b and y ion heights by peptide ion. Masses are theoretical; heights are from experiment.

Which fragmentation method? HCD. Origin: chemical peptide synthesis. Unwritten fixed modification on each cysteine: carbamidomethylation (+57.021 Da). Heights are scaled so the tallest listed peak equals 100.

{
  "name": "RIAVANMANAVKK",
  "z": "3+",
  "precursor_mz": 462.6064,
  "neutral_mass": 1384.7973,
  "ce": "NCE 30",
  "x": [147.113,256.171,270.192,275.208,280.182,313.193,315.700,341.230,374.276,378.713,381.221,414.231,438.242,440.298,445.313,473.761,506.771,511.335,523.295,559.356,625.378,630.393,756.419,761.434,827.456,875.477,946.514],
  "height": [29.00,4.00,2.00,16.00,3.00,5.00,6.00,16.00,5.00,4.00,7.00,8.00,4.00,40.99,10.00,3.00,5.00,40.99,4.00,41.99,100.00,48.00,29.00,18.01,17.00,5.00,2.00],
  "assignment": ["y1","b5(2+)","b2","y2","y5(2+)","b6(2+)","y6(2+)","b3","y3","b7(2+)","y7(2+)","b8(2+)","y8(2+)","b4","y4","y9(2+)","b10(2+)","b5","y10(2+)","y5","b6","y6","b7","y7","b8","y8","y9"]
}

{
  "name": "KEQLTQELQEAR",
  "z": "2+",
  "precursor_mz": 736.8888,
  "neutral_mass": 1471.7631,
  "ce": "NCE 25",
  "x": [246.156,499.287,616.341,745.384,873.442,974.490,1087.574,1215.633,1344.675],
  "height": [50.00,25.00,25.00,50.00,50.00,100.00,50.00,50.00,25.00],
  "assignment": ["y2","b4","y5","y6","y7","y8","y9","y10","y11"]
}

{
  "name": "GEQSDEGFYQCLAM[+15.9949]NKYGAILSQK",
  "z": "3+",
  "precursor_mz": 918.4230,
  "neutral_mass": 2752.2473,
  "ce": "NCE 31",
  "x": [147.113,187.071,275.171,315.130,362.203,402.162,475.287,517.189,588.372,634.837,646.231,659.409,670.356,716.430,726.898,806.913,870.942,879.493,952.474,1007.588,1026.008,1054.519,1119.040,1121.631,1176.554,1220.070,1268.667,1339.704,1452.788,1612.819],
  "height": [26.00,85.01,22.00,39.99,100.00,15.00,66.02,8.00,23.00,8.00,9.00,10.00,18.99,42.99,6.00,27.00,18.01,45.00,33.01,14.00,6.00,24.00,9.00,18.01,7.00,15.00,14.00,18.99,6.00,11.00],
  "assignment": ["y1","b2","y2","b3","y3","b4","y4","b5","y5","y11(2+)","b6","y6","y12(2+)","y7","y13(2+)","y14(2+)","y15(2+)","y8","y16(2+)","y9","y17(2+)","y18(2+)","y19(2+)","y10","y20(2+)","y21(2+)","y11","y12","y13","y14"]
}

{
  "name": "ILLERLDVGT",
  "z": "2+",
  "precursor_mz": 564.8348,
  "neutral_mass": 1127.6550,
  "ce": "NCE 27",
  "x": [120.066,177.087,227.175,276.155,340.259,427.261,451.751,476.795,505.306,508.293,625.403,660.367,738.487,789.410,853.514,902.494,952.583,1009.604,1015.578],
  "height": [9.00,13.00,39.99,2.00,3.00,6.00,2.00,2.00,1.00,2.00,3.00,5.00,3.00,20.00,22.00,100.00,27.00,13.00,18.99],
  "assignment": ["y1","y2","b2","y3","b3","b7(2+)","y8(2+)","b8(2+)","b9(2+)","y9(2+)","b5","y6","b6","y7","b7","y8","b8","b9","y9"]
}

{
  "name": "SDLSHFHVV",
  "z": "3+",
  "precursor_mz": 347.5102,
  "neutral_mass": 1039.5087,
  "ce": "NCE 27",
  "x": [118.086,203.066,217.155,319.674,354.214,363.190,412.688,419.732,477.246,501.282,540.241,638.341,725.373,824.369],
  "height": [37.99,52.00,50.00,52.98,36.01,100.00,29.00,48.00,72.02,36.01,9.00,28.00,71.00,15.00],
  "assignment": ["y1","b2","y2","y5(2+)","y3","y6(2+)","b7(2+)","y7(2+)","y8(2+)","y4","b5","y5","y6","b7"]
}